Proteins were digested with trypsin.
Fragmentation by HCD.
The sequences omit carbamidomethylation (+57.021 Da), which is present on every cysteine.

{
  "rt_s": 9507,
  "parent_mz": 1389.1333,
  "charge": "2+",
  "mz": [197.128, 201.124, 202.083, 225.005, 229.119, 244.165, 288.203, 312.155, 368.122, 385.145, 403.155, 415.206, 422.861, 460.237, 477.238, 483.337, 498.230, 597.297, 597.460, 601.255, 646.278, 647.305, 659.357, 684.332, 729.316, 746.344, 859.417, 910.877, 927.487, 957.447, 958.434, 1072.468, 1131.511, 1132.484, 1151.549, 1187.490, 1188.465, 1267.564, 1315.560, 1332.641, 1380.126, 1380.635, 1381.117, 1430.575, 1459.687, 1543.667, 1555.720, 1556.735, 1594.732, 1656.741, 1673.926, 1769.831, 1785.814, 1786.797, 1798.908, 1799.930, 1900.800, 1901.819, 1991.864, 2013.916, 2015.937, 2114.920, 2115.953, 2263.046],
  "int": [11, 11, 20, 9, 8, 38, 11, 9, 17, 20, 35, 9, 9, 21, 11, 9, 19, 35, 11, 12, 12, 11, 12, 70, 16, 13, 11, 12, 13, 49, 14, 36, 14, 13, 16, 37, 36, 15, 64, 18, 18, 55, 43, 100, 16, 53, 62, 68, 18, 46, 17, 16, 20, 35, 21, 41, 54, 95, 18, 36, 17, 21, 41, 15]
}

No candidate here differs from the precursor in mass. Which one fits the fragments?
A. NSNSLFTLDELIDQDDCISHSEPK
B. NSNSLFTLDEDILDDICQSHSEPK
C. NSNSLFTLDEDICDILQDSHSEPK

A, i.e. NSNSLFTLDELIDQDDCISHSEPK. The b and y ion matches total 19 for A, 14 for B and 13 for C.

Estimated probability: 99%
Fragment ions: internal SL at 201.124; b(2)+ at 202.083; internal LD at 229.119; y(2)+ at 244.165; b(4)-H2O+ at 385.145; b(4)+ at 403.155; y(4)+ at 460.237; b(5)-H2O+ at 498.230; y(5)+ at 597.297; b(6)-NH3+ at 646.278; y(6)+ at 684.332; b(7)-H2O+ at 746.344; b(8)-H2O+ at 859.417; y(8)+ at 957.447; y(9)+ at 1072.468; y(19)++ at 1131.511; y(10)+ at 1187.490; b(22)++ at 1267.564; y(11)+ at 1315.560; prec-H2O++ at 1380.126; prec-NH3++ at 1380.635; y(12)+ at 1430.575; y(13)+ at 1543.667; y(14)+ at 1656.741; y(15)+ at 1785.814; y(16)+ at 1900.800; y(17)+ at 2013.916; y(18)+ at 2114.920